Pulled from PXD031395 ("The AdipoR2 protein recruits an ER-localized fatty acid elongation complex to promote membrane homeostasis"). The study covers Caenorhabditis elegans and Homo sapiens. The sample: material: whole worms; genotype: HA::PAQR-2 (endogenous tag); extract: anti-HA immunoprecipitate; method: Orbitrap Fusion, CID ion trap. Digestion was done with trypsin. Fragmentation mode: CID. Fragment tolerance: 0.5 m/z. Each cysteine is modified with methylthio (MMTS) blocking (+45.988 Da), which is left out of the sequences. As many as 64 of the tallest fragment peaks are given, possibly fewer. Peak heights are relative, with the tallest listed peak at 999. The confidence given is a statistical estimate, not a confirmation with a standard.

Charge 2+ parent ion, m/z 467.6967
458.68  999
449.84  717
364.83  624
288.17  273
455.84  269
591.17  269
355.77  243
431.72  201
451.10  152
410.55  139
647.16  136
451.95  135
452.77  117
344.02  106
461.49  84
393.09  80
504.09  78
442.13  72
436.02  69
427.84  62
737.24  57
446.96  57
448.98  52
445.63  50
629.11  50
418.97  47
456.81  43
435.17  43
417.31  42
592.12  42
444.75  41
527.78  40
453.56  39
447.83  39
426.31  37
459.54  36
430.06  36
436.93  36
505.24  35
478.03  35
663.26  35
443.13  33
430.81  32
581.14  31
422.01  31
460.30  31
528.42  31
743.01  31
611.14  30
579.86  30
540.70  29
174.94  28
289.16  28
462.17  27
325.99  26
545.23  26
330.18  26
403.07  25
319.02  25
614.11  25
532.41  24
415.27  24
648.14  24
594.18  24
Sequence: CGHSSELR, 99%
Molecular formula: C35H59N13O13S2 | Calculated monoisotopic mass: 933.3797 Da | Error: -0.9 ppm | Share of listed intensity explained: 46% | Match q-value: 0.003 | Residues whose order the peaks leave open: L7-R8
Peak annotations:
288.17	y2
417.31	y3
591.17	y5
364.83	y6 2+
393.09	y7 2+
344.02	b3
647.16	b6
355.77	y6-H2O 2+
325.99	b3-H2O
629.11	b6-H2O
458.68	prec-H2O 2+
592.12	y5 isotope
648.14	b6 isotope